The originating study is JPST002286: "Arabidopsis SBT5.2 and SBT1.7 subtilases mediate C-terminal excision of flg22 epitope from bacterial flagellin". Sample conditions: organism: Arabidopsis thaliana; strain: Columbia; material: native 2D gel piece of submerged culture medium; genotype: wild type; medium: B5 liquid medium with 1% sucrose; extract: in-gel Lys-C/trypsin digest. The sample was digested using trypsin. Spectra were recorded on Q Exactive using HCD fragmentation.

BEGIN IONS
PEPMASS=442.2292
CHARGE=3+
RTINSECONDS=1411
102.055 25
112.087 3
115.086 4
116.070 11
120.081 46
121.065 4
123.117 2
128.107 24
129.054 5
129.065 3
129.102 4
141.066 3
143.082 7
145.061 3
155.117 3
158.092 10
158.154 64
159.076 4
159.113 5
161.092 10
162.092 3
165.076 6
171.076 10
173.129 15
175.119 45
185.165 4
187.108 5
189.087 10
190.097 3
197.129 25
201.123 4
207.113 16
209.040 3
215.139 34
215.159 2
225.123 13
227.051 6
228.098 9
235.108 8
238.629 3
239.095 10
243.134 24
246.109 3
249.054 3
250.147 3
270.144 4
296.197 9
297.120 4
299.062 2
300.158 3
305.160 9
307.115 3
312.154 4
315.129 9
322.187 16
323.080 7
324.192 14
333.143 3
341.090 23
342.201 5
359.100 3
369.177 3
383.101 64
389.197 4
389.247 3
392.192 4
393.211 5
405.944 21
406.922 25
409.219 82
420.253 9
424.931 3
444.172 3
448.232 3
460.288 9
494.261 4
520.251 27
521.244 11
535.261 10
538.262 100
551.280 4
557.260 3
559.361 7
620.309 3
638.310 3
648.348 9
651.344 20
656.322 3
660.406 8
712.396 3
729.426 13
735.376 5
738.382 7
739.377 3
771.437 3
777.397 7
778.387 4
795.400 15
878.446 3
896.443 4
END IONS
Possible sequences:
- ELVSTGSLESFR | 0.99
Precursor error: -1.0 ppm
Cleavages seen: 10 of 11
Measured neutral mass: 1323.666 Da
Residues the ladder does not order: E1-L2
Interpreted peaks:
ion	m/z
a(1)	102.055
imm(R-NH3)	112.087
imm(F)	120.081
internal TG-H2O	141.066
internal GS	145.061
y(1)-NH3	158.092
internal TG	159.076
internal VS-CO	159.113
internal ST-CO	161.092
internal ST-H2O	171.076
internal SL-CO	173.129
y(1)	175.119
internal VS	187.108
internal ST	189.087
internal SL	201.123
internal SF-CO	207.113
a(2)	215.139
b(2)-H2O	225.123
internal STG-H2O	228.098
internal SF	235.108
b(2)	243.134
internal STG	246.109
y(2)-NH3	305.160
y(2)	322.187
b(3)-H2O	324.192
internal STGS	333.143
b(3)	342.201
y(7)-H2O²⁺	389.197
y(3)-NH3	392.192
y(3)	409.219
y(4)-H2O	520.251
y(4)	538.262
y(5)	651.344
b(7)-H2O	656.322
y(6)	738.382
y(7)-H2O	777.397
y(7)	795.400
y(8)	896.443